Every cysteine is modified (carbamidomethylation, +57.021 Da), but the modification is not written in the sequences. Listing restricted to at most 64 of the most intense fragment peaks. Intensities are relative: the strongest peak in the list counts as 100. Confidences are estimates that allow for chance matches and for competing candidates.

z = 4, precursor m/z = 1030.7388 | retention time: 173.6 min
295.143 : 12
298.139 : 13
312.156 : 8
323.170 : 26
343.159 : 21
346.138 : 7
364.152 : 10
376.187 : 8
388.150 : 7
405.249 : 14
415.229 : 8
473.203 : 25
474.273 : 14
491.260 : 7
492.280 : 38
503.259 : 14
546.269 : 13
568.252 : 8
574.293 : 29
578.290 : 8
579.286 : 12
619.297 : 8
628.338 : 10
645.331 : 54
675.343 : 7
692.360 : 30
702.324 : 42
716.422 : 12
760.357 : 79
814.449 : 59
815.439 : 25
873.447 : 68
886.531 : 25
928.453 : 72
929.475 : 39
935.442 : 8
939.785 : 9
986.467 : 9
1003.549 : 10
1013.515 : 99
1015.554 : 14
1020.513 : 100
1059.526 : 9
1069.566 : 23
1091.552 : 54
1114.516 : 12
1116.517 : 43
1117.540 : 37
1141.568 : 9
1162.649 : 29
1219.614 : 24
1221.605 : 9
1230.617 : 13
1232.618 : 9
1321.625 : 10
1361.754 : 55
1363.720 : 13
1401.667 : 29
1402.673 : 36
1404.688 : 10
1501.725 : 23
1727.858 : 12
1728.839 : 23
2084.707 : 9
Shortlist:
1) EAPPPLSPPQPASPAEEDKMPPYDEQTQAFIDAAQEAR with an M+1 precursor (good)
Modified residues: none; Intensity explained: 38%; Backbone bonds with an ion: 10 of 37; Protein match: Glucosidase 2 subunit beta (PRKCSH, P14314); Protein positions: 337-374; Neutral mass: 4118.926 Da (M+1 peak); Residues whose order the peaks leave open: E1-P3, P4-S7, P8-T27, Q35-R38
Ions assigned: b3 (298.139); y6++ (323.170); internal-FID (376.187); internal-PPPL (405.249); internal-PPYD (473.203); internal-PPQPA (491.260); internal-PPPLS (492.280); y4 (503.259); y10++ (546.269); y5 (574.293); internal-PPQPAS (578.290); y6 (645.331); b7 (692.360); y7 (760.357); y8 (873.447); y9 (1020.513); y10 (1091.552); y11 (1219.614)

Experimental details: The sample was prepared from Homo sapiens. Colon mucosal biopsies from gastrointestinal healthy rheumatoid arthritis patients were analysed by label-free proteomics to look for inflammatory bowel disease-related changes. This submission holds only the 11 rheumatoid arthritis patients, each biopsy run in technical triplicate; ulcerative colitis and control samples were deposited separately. Sample conditions: material: colon mucosa biopsy; clinical group: rheumatoid arthritis, gastrointestinal healthy; method: label-free LC-MS/MS, Q Exactive Plus, positive DDA. The method of fragmentation was HCD.